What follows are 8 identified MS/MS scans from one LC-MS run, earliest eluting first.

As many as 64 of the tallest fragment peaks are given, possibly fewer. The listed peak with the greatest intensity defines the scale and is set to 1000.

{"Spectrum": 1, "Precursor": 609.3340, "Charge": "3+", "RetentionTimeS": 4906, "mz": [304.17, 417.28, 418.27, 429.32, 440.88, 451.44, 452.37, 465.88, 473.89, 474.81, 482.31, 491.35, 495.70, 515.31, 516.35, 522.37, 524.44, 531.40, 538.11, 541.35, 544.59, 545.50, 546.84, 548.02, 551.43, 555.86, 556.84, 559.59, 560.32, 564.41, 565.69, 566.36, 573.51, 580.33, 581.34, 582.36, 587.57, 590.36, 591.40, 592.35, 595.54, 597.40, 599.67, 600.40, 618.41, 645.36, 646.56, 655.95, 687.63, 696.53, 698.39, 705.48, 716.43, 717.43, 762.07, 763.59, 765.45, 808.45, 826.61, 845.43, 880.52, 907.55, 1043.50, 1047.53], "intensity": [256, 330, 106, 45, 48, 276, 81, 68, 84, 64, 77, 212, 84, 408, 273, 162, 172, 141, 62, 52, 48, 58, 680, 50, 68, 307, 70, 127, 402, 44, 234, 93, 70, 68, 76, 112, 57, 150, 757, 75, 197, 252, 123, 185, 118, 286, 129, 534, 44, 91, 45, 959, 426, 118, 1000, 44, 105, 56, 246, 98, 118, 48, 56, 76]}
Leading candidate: [+304.2071]-ILSFDTEAEVLER - 99%
Mods: a TMTpro tag on the N-terminus; Matched intensity: 67%; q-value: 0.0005; Precursor neutral mass: 1824.980 Da
Marked peaks:
- 304.17: y2
- 417.28: y3
- 516.35: y4
- 645.36: y5
- 716.43: y6
- 845.43: y7
- 473.89: y8++
- 618.41: b3
- 765.45: b4
- 880.52: b5
- 491.35: b6++
- 555.86: b7++
- 591.40: b8++
- 655.95: b9++
- 705.48: b10++
- 762.07: b11++
- 826.61: b12++
- 698.39: y6-H2O
- 1043.50: y9-H2O
- 522.37: y9-H2O++
- 600.40: b3-H2O
- 482.31: b6-H2O++
- 546.84: b7-H2O++
- 582.36: b8-H2O++
- 590.36: a3
- 531.40: b2 or y9++
- 696.53: b10-H2O++ or y12-NH3++
- 717.43: y6 13C

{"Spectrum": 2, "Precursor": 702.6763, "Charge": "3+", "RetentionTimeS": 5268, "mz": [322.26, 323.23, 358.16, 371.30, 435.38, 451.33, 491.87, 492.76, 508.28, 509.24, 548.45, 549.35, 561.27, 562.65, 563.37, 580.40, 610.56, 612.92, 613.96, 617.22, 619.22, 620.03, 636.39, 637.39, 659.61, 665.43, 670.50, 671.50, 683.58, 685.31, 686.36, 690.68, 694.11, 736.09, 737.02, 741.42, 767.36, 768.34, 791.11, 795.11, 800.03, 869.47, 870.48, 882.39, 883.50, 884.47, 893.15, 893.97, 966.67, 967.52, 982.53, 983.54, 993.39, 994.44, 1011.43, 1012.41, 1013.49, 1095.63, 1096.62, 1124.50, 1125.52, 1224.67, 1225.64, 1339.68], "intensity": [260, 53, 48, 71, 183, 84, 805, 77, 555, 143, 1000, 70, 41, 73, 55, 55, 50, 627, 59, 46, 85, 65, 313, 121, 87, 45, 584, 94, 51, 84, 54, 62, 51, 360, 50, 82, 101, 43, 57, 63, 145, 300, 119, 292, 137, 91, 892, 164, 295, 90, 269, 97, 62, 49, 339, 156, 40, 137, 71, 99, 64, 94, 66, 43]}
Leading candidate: [+304.2071]-SDYAQLLEDMQN[+0.9840]AFR - 85%; alternatively another sequence or form - 15%
Mods: a TMTpro tag on the N-terminus and deamidation on N12; Matched intensity: 83%; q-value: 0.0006; Precursor neutral mass: 2105.007 Da
Marked peaks:
- 322.26: y2
- 508.28: y4
- 636.39: y5
- 767.36: y6
- 882.39: y7
- 1011.43: y8
- 1124.50: y9
- 562.65: y9++
- 683.58: y11++
- 741.42: b4
- 869.47: b5
- 435.38: b5++
- 982.53: b6
- 491.87: b6++
- 1095.63: b7
- 548.45: b7++
- 1224.67: b8
- 612.92: b8++
- 1339.68: b9
- 670.50: b9++
- 736.09: b10++
- 800.03: b11++
- 893.15: b13++
- 966.67: b14++
- 993.39: y8-H2O
- 619.22: y10++ or y5-NH3
- 509.24: y4 13C
- 637.39: y5 13C
- 768.34: y6 13C
- 870.48: b5 13C
- 883.50: y7 13C
- 983.54: b6 13C
- 1012.41: y8 13C
- 1096.62: b7 13C
- 1125.52: y9 13C
- 1225.64: b8 13C

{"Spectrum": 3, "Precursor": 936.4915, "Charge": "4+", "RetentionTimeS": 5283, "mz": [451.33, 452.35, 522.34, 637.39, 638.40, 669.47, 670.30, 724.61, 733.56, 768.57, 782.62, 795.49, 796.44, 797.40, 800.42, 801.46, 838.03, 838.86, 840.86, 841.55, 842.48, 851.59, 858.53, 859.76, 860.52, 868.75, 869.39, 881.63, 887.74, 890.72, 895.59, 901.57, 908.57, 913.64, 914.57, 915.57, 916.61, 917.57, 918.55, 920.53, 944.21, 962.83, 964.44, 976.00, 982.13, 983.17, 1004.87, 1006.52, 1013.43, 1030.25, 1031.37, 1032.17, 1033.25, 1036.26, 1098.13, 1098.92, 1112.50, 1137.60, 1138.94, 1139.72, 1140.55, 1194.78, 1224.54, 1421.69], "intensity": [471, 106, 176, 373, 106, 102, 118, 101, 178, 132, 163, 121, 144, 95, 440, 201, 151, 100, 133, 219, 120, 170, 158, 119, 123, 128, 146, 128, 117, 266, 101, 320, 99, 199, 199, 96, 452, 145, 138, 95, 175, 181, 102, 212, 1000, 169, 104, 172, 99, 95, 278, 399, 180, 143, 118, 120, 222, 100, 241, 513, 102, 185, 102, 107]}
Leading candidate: [+304.2071]-FETNPEDSPADQTLIVQSQPVEVIYDAK[+304.2071] isolated at M+1 - 90%
Mods: a TMTpro tag on the N-terminus and a TMTpro tag on K28; Matched intensity: 37%; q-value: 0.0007; Precursor neutral mass: 3741.937 Da (M+1 peak)
Marked peaks:
- 451.33: y1
- 522.34: y2
- 637.39: y3
- 800.42: y4
- 913.64: y5
- 669.47: y9++
- 733.56: y10++
- 890.72: y13++
- 796.44: b4
- 1137.60: b7
- 1224.54: b8
- 982.13: b15++
- 916.61: b14-H2O++
- 638.40: y3 13C
- 797.40: b4 13C
- 801.46: y4 13C

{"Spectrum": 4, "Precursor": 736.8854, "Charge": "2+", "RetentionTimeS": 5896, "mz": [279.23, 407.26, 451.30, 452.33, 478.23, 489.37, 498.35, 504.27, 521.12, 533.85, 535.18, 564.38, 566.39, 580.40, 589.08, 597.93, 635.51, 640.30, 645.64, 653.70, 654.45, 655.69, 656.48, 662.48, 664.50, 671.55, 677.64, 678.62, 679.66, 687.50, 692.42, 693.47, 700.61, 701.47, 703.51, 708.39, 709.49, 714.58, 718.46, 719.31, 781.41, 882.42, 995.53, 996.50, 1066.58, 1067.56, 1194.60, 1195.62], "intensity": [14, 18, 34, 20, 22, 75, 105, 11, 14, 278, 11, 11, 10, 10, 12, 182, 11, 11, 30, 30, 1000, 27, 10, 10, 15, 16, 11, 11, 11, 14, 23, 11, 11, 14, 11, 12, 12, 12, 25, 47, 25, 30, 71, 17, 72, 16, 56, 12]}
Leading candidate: [+304.2071]-SEEMTLAQLF - 90%
Mods: a TMTpro tag on the N-terminus; Matched intensity: 15%; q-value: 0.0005; Precursor neutral mass: 1471.756 Da
Marked peaks:
- 279.23: y2
- 407.26: y3
- 478.23: y4
- 692.42: y6
- 781.41: b4
- 882.42: b5
- 995.53: b6
- 1066.58: b7
- 1194.60: b8
- 693.47: y6 13C
- 996.50: b6 13C
- 1067.56: b7 13C
- 1195.62: b8 13C

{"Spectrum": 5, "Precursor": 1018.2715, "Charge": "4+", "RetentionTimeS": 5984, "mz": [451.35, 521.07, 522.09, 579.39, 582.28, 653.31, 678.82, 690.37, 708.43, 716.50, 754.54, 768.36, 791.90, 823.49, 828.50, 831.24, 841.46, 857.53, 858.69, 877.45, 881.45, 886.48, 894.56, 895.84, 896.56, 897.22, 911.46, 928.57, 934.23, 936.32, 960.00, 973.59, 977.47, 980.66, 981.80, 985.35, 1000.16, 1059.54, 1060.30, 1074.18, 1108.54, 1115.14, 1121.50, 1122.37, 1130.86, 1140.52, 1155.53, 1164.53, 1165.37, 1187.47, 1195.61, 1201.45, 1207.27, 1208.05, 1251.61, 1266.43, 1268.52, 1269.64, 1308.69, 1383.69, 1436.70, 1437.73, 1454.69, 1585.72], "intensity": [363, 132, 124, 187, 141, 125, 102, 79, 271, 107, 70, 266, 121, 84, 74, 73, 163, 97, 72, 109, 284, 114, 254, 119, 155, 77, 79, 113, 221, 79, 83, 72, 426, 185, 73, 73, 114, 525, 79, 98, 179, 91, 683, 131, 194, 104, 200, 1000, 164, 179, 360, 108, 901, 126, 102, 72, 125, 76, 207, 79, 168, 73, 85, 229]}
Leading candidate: [+304.2071]-K[+304.2071]ADLHDEEDEQDILLAQDLEDMWEQK[+304.2071] isolated at M+1 - 99%
Mods: a TMTpro tag on the N-terminus, a TMTpro tag on K1 and a TMTpro tag on K26; Matched intensity: 53%; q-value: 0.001; Precursor neutral mass: 4069.057 Da (M+1 peak)
Marked peaks:
- 451.35: y1
- 579.39: y2
- 708.43: y3
- 894.56: y4
- 1140.52: y6
- 960.00: b11++
- 1074.18: b13++
- 716.50: b13+++
- 1130.86: b14++
- 1187.47: b15++
- 791.90: b15+++
- 977.47: b20+++
- 1059.54: b22+++
- 1164.53: b24+++
- 1207.27: b25+++
- 690.37: y3-H2O
- 877.45: y4-NH3
- 1251.61: y7-H2O
- 1195.61: y17-H2O++
- 1121.50: b23+++ or b14-H2O++

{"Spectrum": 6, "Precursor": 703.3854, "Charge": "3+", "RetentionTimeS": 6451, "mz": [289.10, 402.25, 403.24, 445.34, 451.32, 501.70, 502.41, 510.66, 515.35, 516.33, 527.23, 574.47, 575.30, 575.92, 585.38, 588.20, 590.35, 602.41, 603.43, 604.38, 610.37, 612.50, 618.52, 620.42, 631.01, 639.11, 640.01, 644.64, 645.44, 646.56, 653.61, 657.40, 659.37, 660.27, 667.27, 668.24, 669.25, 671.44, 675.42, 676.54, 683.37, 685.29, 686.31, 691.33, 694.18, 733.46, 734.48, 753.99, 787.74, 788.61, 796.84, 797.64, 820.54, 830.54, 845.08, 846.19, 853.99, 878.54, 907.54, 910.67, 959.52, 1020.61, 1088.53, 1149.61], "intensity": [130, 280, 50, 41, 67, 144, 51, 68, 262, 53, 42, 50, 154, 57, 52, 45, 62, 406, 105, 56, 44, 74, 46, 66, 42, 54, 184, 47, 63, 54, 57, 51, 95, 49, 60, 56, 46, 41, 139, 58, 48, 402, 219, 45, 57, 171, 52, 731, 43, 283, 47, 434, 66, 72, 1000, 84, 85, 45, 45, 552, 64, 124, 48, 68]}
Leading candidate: [+304.2071]-N[+0.9840]SLISSLEEEVSILNR - 95%
Mods: a TMTpro tag on the N-terminus and deamidation on N1; Matched intensity: 67%; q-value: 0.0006; Precursor neutral mass: 2107.134 Da
Marked peaks:
- 289.10: y2
- 402.25: y3
- 515.35: y4
- 602.41: y5
- 830.54: y7
- 959.52: y8
- 1088.53: y9
- 845.08: y15++
- 620.42: b3
- 733.46: b4
- 820.54: b5
- 907.54: b6
- 1020.61: b7
- 1149.61: b8
- 575.30: b8++
- 640.01: b9++
- 753.99: b11++
- 797.64: b12++
- 853.99: b13++
- 910.67: b14++
- 585.38: y5-NH3
- 788.61: b12-H2O++
- 403.24: y3 13C
- 516.33: y4 13C
- 603.43: y5 13C
- 734.48: b4 13C

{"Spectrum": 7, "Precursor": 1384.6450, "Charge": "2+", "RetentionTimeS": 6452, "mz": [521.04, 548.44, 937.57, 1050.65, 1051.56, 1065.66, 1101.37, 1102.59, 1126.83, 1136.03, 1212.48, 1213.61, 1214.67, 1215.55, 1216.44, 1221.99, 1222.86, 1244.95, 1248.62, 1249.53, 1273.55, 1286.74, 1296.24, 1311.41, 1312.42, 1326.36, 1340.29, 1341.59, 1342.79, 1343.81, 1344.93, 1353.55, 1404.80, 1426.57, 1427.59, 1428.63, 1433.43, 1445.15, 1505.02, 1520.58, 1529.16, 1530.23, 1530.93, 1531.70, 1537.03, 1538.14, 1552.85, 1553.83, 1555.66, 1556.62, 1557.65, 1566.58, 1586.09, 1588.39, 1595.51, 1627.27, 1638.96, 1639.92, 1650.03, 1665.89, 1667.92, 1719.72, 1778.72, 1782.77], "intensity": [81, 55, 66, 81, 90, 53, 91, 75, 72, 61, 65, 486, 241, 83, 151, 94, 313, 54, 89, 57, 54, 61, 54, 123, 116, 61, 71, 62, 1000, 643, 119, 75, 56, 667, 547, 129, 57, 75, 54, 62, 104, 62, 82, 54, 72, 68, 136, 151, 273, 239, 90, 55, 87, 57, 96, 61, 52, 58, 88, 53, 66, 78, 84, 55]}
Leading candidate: [+304.2071]-FVAISDLYEPIDDGC[+57.0215]ESQVFC[+57.0215] - 85%; alternatively another sequence or form - 15%
Mods: a TMTpro tag on the N-terminus, carbamidomethylation on C15 and carbamidomethylation on C21; Matched intensity: 60%; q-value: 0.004; Precursor neutral mass: 2767.275 Da
Marked peaks:
- 1101.37: y9
- 1216.44: y10
- 1426.57: y12
- 1555.66: y13
- 937.57: b6
- 1050.65: b7
- 1213.61: b8
- 1342.79: b9
- 1552.85: b11
- 1667.92: b12
- 1311.41: y11-H2O
- 1650.03: b12-H2O
- 1639.92: a12
- 1214.67: b8 13C
- 1312.42: y11-H2O 13C
- 1343.81: b9 13C
- 1427.59: y12 13C
- 1553.83: b11 13C
- 1556.62: y13 13C

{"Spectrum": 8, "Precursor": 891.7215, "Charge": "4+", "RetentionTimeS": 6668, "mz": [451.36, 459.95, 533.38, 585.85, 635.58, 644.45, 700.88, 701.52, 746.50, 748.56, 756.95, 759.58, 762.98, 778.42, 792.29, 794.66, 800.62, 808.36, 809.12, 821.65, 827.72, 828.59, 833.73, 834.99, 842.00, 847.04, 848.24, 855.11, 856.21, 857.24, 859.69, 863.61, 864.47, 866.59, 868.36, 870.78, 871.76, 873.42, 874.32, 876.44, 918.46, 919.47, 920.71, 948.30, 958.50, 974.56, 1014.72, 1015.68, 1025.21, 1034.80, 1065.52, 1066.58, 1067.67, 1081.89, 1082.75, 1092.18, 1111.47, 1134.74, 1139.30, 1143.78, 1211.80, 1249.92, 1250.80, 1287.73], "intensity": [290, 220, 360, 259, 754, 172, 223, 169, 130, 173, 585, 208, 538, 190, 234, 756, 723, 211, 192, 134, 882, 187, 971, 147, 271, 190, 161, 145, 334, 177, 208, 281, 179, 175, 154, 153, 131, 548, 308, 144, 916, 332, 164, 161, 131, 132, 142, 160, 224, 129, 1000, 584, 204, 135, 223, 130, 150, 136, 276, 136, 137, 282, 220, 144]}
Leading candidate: [+304.2071]-ENVVLEVTVLNTEGQVQELVFPQEEYPR isolated at M+1 - 90%
Mods: a TMTpro tag on the N-terminus; Matched intensity: 27%; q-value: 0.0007; Precursor neutral mass: 3562.857 Da (M+1 peak)
Marked peaks:
- 918.46: y7
- 459.95: y7++
- 1065.52: y8
- 533.38: y8++
- 974.56: y16++
- 1025.21: y17++
- 1081.89: y18++
- 746.50: b4
- 859.69: b5
- 1287.73: b9
- 1143.78: b18++
- 1249.92: b20++
- 1134.74: b18-H2O++
- 919.47: y7 13C
- 1066.58: y8 13C

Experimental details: Organism of origin: Homo sapiens. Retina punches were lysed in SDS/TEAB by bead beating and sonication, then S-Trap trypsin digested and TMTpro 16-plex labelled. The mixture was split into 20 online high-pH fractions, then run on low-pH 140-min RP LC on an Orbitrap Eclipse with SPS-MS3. Sample details: material: retina (macular punch inferior to fovea); mixed in multiplex: post-mortem interval 12 h and 18 h, 7 donors; fraction: high pH fraction 22% acetonitrile. The digestion used trypsin. MS instrument: Orbitrap Eclipse | fragmentation: CID. Fragment tolerance: 0.5 m/z.